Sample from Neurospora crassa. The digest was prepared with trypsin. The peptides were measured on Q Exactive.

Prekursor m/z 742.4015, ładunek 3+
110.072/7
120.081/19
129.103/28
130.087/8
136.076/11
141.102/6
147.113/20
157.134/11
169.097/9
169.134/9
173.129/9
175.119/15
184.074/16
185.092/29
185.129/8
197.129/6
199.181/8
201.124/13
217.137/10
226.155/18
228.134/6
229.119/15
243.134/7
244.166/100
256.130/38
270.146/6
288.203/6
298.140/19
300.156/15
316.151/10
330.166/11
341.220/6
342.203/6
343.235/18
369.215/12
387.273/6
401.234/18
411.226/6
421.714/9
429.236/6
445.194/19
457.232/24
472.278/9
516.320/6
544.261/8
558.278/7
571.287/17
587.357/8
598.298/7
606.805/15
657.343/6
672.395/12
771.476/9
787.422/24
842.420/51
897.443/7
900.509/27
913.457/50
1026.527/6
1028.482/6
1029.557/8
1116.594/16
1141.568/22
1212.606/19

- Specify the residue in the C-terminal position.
  The residue is lysine (K).

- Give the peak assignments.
  147.11: y1
244.17: y2
343.24: y3
472.28: y4
672.40: y6
787.42: y7
900.51: y8
401.23: b3
842.42: b8
421.71: b8++
913.46: b9
457.23: b9++
1141.57: b11
571.29: b11++
1212.61: b12
606.81: b12++
129.10: y1-H2O
130.09: y1-NH3
226.16: y2-H2O
598.30: b12-NH3++
217.14: a2
141.10: internal-PA-CO
157.13: internal-AL-CO
169.10: internal-PA
169.13: internal-VP-CO
173.13: internal-SI-CO
185.13: internal-AL
197.13: internal-VP
201.12: internal-SI
229.12: internal-LD
243.13: internal-IE
270.15: internal-PAT
298.14: internal-LDS-H2O
300.16: internal-DAL
316.15: internal-LDS
330.17: internal-SIE
342.20: internal-LLD
429.24: internal-LLDS
445.19: internal-DSIE

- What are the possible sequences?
  #1 IMRPATGDALDALLDSIEVPK | 99%